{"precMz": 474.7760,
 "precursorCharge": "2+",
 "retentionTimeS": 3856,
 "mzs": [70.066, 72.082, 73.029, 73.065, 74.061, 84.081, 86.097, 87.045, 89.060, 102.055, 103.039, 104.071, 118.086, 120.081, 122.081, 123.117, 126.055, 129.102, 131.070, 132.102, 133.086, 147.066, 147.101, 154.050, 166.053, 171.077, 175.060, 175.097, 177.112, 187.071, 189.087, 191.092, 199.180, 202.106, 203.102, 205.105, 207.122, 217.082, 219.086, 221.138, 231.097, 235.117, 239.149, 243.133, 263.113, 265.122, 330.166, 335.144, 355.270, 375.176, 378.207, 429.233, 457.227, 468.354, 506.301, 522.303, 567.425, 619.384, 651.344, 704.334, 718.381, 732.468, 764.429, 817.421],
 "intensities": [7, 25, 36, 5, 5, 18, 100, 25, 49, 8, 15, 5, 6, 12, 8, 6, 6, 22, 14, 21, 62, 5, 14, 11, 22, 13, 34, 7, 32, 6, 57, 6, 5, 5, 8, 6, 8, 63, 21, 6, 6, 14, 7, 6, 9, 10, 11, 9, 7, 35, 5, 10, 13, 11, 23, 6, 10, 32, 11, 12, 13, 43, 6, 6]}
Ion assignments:
166.053 y1
265.122 y2
378.207 y3
506.301 y4
619.384 y5
732.468 y6
217.082 b2
330.166 b3
189.087 a2
355.270 int LIK
468.354 int LIKI
72.082 V immonium
84.081 K-NH3 immonium
86.097 L/I immonium
102.055 E immonium
First choice: SELIKIVM[Oxidation]
Probability: 99%
Modifications: oxidation on M8 | Elemental formula: C42H77N9O13S | Calculated monoisotopic mass: 947.5362 Da | Mass error: +1.4 ppm | Explained intensity: 40% | Cleavages seen: 6 of 7 | From protein: Sodium-dependent phosphate transporter 1 (SLC20A1, Q8WUM9) | Position in protein: 153-160 | Taxon: Homo sapiens

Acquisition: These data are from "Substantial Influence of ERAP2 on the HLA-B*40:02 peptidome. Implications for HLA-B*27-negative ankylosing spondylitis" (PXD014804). Species sampled: Homo sapiens. Recorded for this sample: strain: HMy2.C1R transfected with HLA-B*40:02; material: B lymphoblastoid cells; extract: HLA class I-bound peptides (W6/32 immunoaffinity, acid elution). The peptides went into the measurement without being digested by a protease. The peptide ions were fragmented by HCD; the mass spectrometer was Q Exactive.